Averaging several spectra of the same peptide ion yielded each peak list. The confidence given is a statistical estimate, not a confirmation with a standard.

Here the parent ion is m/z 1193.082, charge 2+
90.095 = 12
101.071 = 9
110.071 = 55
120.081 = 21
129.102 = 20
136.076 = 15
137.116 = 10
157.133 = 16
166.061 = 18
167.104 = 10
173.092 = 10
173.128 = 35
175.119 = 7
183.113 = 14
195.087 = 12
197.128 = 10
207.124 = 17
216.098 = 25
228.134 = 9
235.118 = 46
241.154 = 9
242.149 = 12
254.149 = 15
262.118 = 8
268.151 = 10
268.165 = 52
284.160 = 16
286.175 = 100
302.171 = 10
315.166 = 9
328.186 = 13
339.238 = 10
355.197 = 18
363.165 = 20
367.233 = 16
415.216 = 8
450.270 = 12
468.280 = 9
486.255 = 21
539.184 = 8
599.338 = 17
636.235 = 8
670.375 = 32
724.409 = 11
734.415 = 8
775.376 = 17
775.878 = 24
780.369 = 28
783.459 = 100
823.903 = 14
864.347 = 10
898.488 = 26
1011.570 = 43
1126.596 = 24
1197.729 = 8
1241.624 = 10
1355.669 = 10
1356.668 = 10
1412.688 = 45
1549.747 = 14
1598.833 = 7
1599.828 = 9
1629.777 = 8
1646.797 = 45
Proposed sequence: IATVTN(+0.98)FPHGNDDIDIALAETR(+0.98) (speculative); alternatively IATVTNFPHGN(+0.98)DDIDIALAETR(+0.98) (speculative)
These differ only in where the modification sits.
Peak labels for the first candidate: b3 = 286.175; b3-H2O = 268.165; b4-H2O = 367.233; b5-H2O = 468.280; a2 = 157.133; int. TVT-H2O = 284.160; int. TVT = 302.171; int. LAET = 415.216; int. PHGNDD = 636.235; immonium H = 110.071; immonium F = 120.081

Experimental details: The sample was prepared from Escherichia coli. These are HCD spectra.